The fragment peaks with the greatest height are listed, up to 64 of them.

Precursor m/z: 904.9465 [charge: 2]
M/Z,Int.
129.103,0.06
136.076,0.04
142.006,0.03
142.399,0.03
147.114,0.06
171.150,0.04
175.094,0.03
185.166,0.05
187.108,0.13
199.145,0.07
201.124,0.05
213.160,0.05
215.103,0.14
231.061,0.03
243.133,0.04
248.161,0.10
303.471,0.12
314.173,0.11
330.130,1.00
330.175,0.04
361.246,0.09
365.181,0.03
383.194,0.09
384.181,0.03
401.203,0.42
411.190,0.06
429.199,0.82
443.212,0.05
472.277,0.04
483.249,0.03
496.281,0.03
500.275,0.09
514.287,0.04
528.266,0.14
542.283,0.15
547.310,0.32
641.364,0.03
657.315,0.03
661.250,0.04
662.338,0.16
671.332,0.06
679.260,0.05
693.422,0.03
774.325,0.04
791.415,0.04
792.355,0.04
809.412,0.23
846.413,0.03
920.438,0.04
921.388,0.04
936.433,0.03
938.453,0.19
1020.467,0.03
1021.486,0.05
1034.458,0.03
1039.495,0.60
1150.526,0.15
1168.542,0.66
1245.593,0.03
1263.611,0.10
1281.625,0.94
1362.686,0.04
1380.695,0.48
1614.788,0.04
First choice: VDDVVLETEFDGEITK
Conf.: very strong, 99%
Share of listed intensity explained: 84%; Bond coverage: 13 of 15; Taxon: Drosophila melanogaster; Observed mass: 1807.878 Da; Stretches of unproven order: V1-D2, G12-E13
Ion assignments:
330.130: b3
1281.625: y11
429.199: b4
1168.542: y10
1039.495: y9
1380.695: y12
401.203: a4
547.310: y5
809.412: y7
938.453: y8
662.338: y6
1150.526: y10-H2O
528.266: b5
215.103: b2
187.108: a2
314.173: int(DVV)
248.161: y2
1263.611: y11-H2O
361.246: y3
500.275: a5
199.145: int(VV)
129.103: y1-H2O
411.190: b4-H2O
147.114: y1
1021.486: y9-H2O
185.166: int(VL-CO)
213.160: int(VL)
171.150: int(VV-CO)
243.133: int(LE)
920.438: y8-H2O
1362.686: y12-H2O
472.277: y4-H2O
846.413: y15-H2O++
231.061: int(DD)

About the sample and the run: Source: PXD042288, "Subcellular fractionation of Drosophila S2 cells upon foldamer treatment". Sample organism: Drosophila melanogaster. Conditions of this sample: material: cultured cells; medium: Schneider's Drosophila medium; time: 48 h. The digesting enzyme was trypsin. Instrument used: Q Exactive HF. Fragmentation used: HCD.